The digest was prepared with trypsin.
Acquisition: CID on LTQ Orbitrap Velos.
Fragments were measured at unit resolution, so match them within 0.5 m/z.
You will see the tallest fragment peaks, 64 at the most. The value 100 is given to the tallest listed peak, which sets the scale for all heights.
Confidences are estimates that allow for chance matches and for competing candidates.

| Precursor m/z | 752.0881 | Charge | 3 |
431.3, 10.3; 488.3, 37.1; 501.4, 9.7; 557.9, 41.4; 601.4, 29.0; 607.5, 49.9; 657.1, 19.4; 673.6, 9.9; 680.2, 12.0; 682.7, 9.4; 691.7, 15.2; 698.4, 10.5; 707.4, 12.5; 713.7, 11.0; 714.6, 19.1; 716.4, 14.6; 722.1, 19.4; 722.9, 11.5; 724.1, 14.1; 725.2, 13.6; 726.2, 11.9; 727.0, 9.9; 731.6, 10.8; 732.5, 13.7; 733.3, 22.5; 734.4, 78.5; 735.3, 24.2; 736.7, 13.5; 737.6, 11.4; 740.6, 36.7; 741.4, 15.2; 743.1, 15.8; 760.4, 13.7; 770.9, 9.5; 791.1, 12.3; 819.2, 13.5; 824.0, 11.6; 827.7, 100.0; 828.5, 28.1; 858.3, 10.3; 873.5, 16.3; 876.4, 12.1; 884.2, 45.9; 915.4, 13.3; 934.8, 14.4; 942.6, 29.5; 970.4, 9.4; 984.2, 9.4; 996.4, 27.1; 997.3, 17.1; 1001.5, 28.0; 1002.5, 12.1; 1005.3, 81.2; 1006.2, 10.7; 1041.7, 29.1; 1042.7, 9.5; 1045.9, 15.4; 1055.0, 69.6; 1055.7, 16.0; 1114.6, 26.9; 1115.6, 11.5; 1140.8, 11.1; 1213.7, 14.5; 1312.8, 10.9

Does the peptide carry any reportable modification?
Yes, the peptide bears oxidation on M2.

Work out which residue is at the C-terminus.
Lysine, written K.

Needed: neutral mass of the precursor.
Applying (m/z − 1.00728) × 3 yields 2253.242 Da.

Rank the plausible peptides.
VM(+15.99)ADVDLLQIVVNNLIGNAVK
Probability: 99%

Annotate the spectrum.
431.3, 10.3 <y4>; 488.3, 37.1 <y5>; 501.4, 9.7 <unassigned>; 557.9, 41.4 <b10^2>; 601.4, 29.0 <y6>; 607.5, 49.9 <b11^2>; 657.1, 19.4 <b12^2>; 673.6, 9.9 <unassigned>; 680.2, 12.0 <unassigned>; 682.7, 9.4 <unassigned>; 691.7, 15.2 <y13^2>; 698.4, 10.5 <unassigned>; 707.4, 12.5 <unassigned>; 713.7, 11.0 <unassigned>; 714.6, 19.1 <y7>; 716.4, 14.6 <unassigned>; 722.1, 19.4 <unassigned>; 722.9, 11.5 <unassigned>; 724.1, 14.1 <unassigned>; 725.2, 13.6 <unassigned>; 726.2, 11.9 <unassigned>; 727.0, 9.9 <unassigned>; 731.6, 10.8 <unassigned>; 732.5, 13.7 <unassigned>; 733.3, 22.5 <unassigned>; 734.4, 78.5 <unassigned>; 735.3, 24.2 <unassigned>; 736.7, 13.5 <unassigned>; 737.6, 11.4 <unassigned>; 740.6, 36.7 <unassigned>; 741.4, 15.2 <unassigned>; 743.1, 15.8 <unassigned>; 760.4, 13.7 <b7>; 770.9, 9.5 <b14^2>; 791.1, 12.3 <unassigned>; 819.2, 13.5 <unassigned>; 824.0, 11.6 <unassigned>; 827.7, 100.0 <b15^2>; 828.5, 28.1 <y8>; 858.3, 10.3 <unassigned>; 873.5, 16.3 <b8>; 876.4, 12.1 <unassigned>; 884.2, 45.9 <b16^2>; 915.4, 13.3 <unassigned>; 934.8, 14.4 <unassigned>; 942.6, 29.5 <y9>; 970.4, 9.4 <unassigned>; 984.2, 9.4 <unassigned>; 996.4, 27.1 <unassigned>; 997.3, 17.1 <unassigned>; 1001.5, 28.0 <b9>; 1002.5, 12.1 <b9+i>; 1005.3, 81.2 <b19^2>; 1006.2, 10.7 <unassigned>; 1041.7, 29.1 <y10>; 1042.7, 9.5 <y10+i>; 1045.9, 15.4 <unassigned>; 1055.0, 69.6 <b20^2>; 1055.7, 16.0 <unassigned>; 1114.6, 26.9 <b10>; 1115.6, 11.5 <b10+i>; 1140.8, 11.1 <y11>; 1213.7, 14.5 <b11>; 1312.8, 10.9 <b12>